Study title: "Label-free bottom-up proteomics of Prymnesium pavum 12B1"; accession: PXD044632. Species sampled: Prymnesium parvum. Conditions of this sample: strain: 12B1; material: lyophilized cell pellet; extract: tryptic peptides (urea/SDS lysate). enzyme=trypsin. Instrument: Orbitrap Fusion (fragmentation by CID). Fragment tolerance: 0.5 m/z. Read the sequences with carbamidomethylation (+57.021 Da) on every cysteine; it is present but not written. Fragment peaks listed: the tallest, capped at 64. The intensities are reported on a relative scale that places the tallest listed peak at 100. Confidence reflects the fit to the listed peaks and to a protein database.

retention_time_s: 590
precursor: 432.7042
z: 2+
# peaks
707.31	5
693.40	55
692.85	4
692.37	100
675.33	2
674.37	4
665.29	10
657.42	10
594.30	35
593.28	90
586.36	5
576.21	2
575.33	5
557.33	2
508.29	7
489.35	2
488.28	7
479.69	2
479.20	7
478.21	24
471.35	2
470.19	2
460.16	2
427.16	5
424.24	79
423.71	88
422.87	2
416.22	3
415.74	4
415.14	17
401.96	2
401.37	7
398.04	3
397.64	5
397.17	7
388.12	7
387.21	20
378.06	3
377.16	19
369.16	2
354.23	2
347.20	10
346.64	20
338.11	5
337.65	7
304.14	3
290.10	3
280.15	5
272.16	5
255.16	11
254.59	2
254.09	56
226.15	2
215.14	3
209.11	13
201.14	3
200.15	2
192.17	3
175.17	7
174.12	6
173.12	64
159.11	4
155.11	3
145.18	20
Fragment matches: 175.17 -> y1 +R, 290.10 -> y2 +D, 377.16 -> y3 +S, 478.21 -> y4 +T, 593.28 -> y5 +D, 692.37 -> y6 +V, 346.64 -> y6²⁺, 173.12 -> b2 +AT, 387.21 -> b4 +VD, 488.28 -> b5 +T, 674.37 -> y6-H2O, 155.11 -> b2-H2O, 254.09 -> b3-H2O, 369.16 -> b4-H2O, 470.19 -> b5-H2O, 557.33 -> b6-H2O, 145.18 -> a2, 423.71 -> precursor-H2O²⁺, 378.06 -> y3 iso1, 388.12 -> b4 iso1, 479.20 -> y4 iso1, 489.35 -> b5 iso1, 594.30 -> y5 iso1
Likeliest peptide: ATVDTSDR
Confidence in the match: confident
Competing matches: -
Mods: none | Calculated monoisotopic mass: 863.3985 Da | Precursor mass error: -5.3 ppm | Explained intensity: 64% | Protein match: Uncharacterized protein (AB1Y20_008974, A0AB34K2I1) | Protein positions: 222-229 | Taxon: Prymnesium parvum